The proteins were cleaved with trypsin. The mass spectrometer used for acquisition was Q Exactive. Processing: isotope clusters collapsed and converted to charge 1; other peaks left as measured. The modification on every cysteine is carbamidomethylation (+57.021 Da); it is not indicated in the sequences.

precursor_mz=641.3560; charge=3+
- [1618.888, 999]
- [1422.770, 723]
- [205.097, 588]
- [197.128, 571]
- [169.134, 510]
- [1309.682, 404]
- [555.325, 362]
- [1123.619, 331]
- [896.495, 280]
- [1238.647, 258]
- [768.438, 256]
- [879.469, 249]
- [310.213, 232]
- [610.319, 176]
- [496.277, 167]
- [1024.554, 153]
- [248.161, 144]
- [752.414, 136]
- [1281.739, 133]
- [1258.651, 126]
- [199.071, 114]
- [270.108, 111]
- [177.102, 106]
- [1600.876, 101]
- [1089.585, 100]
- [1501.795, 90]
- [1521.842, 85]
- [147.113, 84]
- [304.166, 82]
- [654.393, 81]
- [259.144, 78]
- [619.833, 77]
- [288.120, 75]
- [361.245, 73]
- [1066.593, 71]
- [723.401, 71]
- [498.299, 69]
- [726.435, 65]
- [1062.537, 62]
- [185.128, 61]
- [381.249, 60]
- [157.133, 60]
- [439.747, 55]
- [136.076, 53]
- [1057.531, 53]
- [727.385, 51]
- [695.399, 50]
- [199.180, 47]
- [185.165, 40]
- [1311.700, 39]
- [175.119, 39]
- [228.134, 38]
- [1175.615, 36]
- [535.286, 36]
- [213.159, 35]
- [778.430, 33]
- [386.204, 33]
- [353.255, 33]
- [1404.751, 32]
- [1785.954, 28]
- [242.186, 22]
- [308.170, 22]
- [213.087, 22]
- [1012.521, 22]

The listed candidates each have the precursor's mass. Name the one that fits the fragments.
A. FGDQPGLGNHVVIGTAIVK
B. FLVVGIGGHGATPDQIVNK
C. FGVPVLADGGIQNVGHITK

C
b and y ions matched to peaks: 2 for A, 1 for B and 18 for C.

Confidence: confident, 99%
Assigned peaks: 147.113 -> y1; 248.161 -> y2; 361.245 -> y3; 498.299 -> y4; 555.325 -> y5; 654.393 -> y6; 768.438 -> y7; 896.495 -> y8; 1066.593 -> y10; 1123.619 -> y11; 1238.647 -> y12; 619.833 -> y12 2+; 1309.682 -> y13; 1422.770 -> y14; 1521.842 -> y15; 1618.888 -> y16; 205.097 -> b2; 304.166 -> b3; 879.469 -> y8-NH3; 439.747 -> y8-H2O 2+; 1404.751 -> y14-H2O; 752.414 -> y15-H2O 2+; 1600.876 -> y16-H2O; 177.102 -> a2; 157.133 -> int(LA-CO); 169.134 -> int(VP-CO); 185.128 -> int(LA); 185.165 -> int(VL-CO); 197.128 -> int(VP); 213.159 -> int(VL); 228.134 -> int(GGI); 308.170 -> int(GHI); 310.213 -> int(PVL); 381.249 -> int(PVLA); 496.277 -> int(PVLAD)